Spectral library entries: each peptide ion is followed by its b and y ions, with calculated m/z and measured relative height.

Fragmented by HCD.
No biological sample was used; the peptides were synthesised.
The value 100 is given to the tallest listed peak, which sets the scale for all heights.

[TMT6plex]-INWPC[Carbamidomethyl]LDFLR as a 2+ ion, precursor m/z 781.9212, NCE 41
175.119 75 y1
288.203 11 y2
343.254 49 b1
435.271 100 y3
457.297 84 b2
550.298 9 y4
643.377 50 b3
663.382 7 y5
823.413 6 y6
900.460 10 b5
920.466 38 y7
1013.544 2 b6
1106.545 11 y8
1128.571 22 b7
1220.588 17 y9
1275.639 2 b8

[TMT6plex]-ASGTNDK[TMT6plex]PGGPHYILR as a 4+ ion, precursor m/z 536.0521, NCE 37
175.119 37 y1
288.203 8 y2
301.207 10 b1
351.208 18 y5^2+
388.239 10 b2
399.735 12 y6^2+
401.287 22 y3
428.245 10 y7^2+
445.261 20 b3
456.277 20 y10^3+
456.756 8 y8^2+
505.283 31 y9^2+
526.619 20 b12^3+
546.308 22 b4
564.350 71 y4
566.316 6 y13^3+
566.822 100 b7^2+
580.974 6 b13^3+
614.334 4 y15^3+
615.348 2 b8^2+
643.859 18 b9^2+
656.363 6 b15^3+
660.351 12 b5
672.370 82 b10^2+
683.911 10 y10^2+
701.409 31 y5
720.896 4 b11^2+
741.425 4 y11^2+
775.378 43 b6
789.425 4 b12^2+
798.462 18 y6
855.484 10 y7
877.481 2 y14^2+
912.505 20 y8
920.997 4 y15^2+
1009.558 37 y9

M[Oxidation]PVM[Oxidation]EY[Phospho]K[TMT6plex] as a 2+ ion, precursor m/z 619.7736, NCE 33
245.095 33 b2
344.164 57 b3
376.276 41 y1
448.195 45 y4^2+
491.199 5 b4
497.730 19 y5^2+
546.256 70 y6^2+
619.305 100 y2
748.348 34 y3
895.383 85 y4
994.452 18 y5
1091.505 5 y6

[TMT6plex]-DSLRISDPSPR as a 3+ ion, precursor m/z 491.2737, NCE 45
175.119 34 y1
228.632 2 y4^2+
272.172 17 y2
345.197 18 b1
351.211 13 b4^2+
359.204 7 y3
407.753 1 b5^2+
432.229 31 b2
451.269 5 b6^2+
456.257 100 y4
508.782 37 b7^2+
545.313 14 b3
564.312 1 y10^2+
658.315 2 y6
771.400 2 y7
1016.557 1 b7

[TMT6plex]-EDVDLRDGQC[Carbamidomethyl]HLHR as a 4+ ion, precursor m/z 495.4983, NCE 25
175.119 9 y1
281.664 2 y4^2+
312.178 5 y2
425.262 5 y3
431.219 100 y10^3+
454.219 3 y7^2+
474.240 10 b2
502.585 8 y12^3+
518.910 2 b11^3+
536.777 2 b7^2+
556.605 1 b12^3+
562.321 3 y4
565.288 1 b8^2+
573.308 2 b3
602.291 4 b13^3+
629.317 4 b9^2+
688.335 44 b4
709.333 6 b10^2+
777.862 2 b11^2+
834.404 2 b12^2+

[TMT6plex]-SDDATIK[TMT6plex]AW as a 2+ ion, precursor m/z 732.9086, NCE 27
205.097 3 y1
317.202 10 b1
432.229 42 b2
547.256 100 b3
595.345 71 b7^2+
618.293 12 b4
630.864 90 b8^2+
633.392 29 y3
719.341 21 b5
746.476 15 y4
832.425 22 b6
847.524 12 y5
918.561 74 y6
1033.588 33 y7
1148.615 9 y8

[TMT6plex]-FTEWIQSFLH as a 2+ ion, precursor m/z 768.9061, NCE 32
156.077 100 y1
269.161 34 y2
377.239 5 b1
416.229 5 y3
478.286 3 b2
503.261 8 y4
607.329 15 b3
631.320 2 y5
744.404 2 y6
793.408 38 b4
906.492 37 b5
930.483 2 y7
1034.551 23 b6
1121.583 22 b7
1160.573 2 y9
1268.651 22 b8
1381.735 30 b9

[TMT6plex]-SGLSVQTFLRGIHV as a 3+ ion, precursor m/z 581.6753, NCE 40
118.086 5 y1
255.145 37 y2
317.202 8 b1
374.224 14 b2
425.251 4 y4
487.308 42 b3
574.340 100 b4
581.352 12 y5
659.888 24 b10^2+
673.408 25 b5
688.398 48 b11^2+
694.436 10 y6
744.940 19 b12^2+
801.467 9 b6
841.504 15 y7
902.514 12 b7
942.552 23 y8
1070.611 10 y9

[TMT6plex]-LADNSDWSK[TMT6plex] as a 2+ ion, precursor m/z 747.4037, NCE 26
343.254 45 b1
376.276 22 y1
414.291 23 b2
463.308 20 y2
529.318 91 b3
643.361 11 b4
649.387 100 y3
730.393 8 b5
764.414 10 y4
845.420 91 b6
851.446 12 y5
965.489 64 y6
1031.500 9 b7
1080.516 17 y7
1118.532 8 b8
1151.553 34 y8

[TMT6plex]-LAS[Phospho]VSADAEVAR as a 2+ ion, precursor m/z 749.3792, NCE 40
175.119 75 y1
246.156 12 y2
343.254 79 b1
345.224 31 y3
414.291 25 b2
474.267 5 y4
545.304 100 y5
660.331 6 y6
818.400 16 y8
917.469 8 y9

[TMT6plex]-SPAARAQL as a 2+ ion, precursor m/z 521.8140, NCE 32
132.102 4 y1
260.160 8 y2
317.202 100 b1
331.198 3 y3
356.719 54 b5^2+
363.716 6 y7^2+
392.237 17 b6^2+
456.267 49 b7^2+
485.292 33 b3
487.299 3 y4
556.329 24 b4
558.336 4 y5
629.373 4 y6
726.426 74 y7

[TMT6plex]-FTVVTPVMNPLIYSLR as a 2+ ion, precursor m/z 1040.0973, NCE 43
175.119 38 y1
288.203 7 y2
375.235 7 y3
377.239 69 b1
478.286 100 b2
538.298 10 y4
577.355 70 b3
651.382 9 y5
676.423 45 b4
764.466 2 y6
777.471 32 b5
861.519 17 y7
973.592 14 b7
975.562 6 y8
1104.632 4 b8
1106.603 6 y9
1205.671 2 y10
1218.675 5 b9
1302.724 31 y11
1403.771 6 y12
1502.840 9 y13
1601.908 3 y14

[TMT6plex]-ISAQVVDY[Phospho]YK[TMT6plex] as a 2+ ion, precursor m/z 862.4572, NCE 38
343.254 87 b1
376.276 80 y1
430.286 60 b2
501.323 46 b3
539.339 35 y2
629.382 100 b4
728.450 56 b5
782.369 50 y3
827.519 29 b6
897.396 29 y4
942.546 52 b7
996.464 29 y5
1095.532 17 y6
1185.575 7 b8
1294.628 5 y8
1348.639 5 b9
1381.660 18 y9

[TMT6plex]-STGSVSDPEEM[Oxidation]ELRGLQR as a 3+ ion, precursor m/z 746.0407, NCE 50
175.119 97 y1
303.178 13 y2
315.196 3 y5^2+
317.202 40 b1
371.738 19 y6^2+
416.262 7 y3
418.250 23 b2
436.259 5 y7^2+
473.283 51 y4
475.271 48 b3
562.303 100 b4
661.372 21 b5
742.468 2 y6
748.404 12 b6
863.431 45 b7
1089.526 2 b9